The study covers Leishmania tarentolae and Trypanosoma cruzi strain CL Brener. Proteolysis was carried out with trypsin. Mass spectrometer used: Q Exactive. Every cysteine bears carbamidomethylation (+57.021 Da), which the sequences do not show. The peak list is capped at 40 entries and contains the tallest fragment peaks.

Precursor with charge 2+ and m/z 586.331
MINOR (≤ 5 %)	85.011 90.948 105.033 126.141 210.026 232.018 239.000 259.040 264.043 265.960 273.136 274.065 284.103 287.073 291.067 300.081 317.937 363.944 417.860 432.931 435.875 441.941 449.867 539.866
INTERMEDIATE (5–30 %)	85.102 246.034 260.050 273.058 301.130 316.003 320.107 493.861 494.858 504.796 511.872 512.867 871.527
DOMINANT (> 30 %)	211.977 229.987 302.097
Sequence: YHNIEVLGVK [uncertain, 60%]
Precursor neutral mass: 1170.647 Da
Peaks accounted for:
- 871.527: y8
- 504.796: y9 2+
- 301.130: b2
- 273.136: a2